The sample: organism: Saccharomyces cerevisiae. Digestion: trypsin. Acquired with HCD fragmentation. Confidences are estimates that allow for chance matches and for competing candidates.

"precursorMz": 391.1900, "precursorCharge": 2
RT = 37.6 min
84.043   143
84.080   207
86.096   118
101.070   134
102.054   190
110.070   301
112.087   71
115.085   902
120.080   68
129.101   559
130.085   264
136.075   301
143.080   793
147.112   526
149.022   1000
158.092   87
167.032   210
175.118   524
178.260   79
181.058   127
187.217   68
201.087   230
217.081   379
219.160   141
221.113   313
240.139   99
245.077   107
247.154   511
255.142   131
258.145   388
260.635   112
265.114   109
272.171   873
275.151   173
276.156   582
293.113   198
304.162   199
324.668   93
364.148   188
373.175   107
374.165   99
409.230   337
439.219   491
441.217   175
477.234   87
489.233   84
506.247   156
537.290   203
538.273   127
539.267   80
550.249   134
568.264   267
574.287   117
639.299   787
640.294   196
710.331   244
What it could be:
1. AAAEYEK	firm, 99%
Modified residues: none; Calculated monoisotopic mass: 780.3654 Da; Backbone bonds with an ion: 6 of 6; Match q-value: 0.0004; Observed mass: 780.365 Da; Stretches of unproven order: none
Peak labels: y1 +K = 147.112, y2 +E = 276.156, y3 +Y = 439.219, y4 +E = 568.264, y5 +A = 639.299, y6 +A = 710.331, b2 +AA = 143.080, y1-H2O = 129.101, y1-NH3 = 130.085, y2-H2O = 258.145, y4-H2O = 550.249, a2 = 115.085, internal AEY = 364.148, immonium E-H2O = 84.043, immonium K-NH3 = 84.080, immonium E = 102.054, immonium Y = 136.075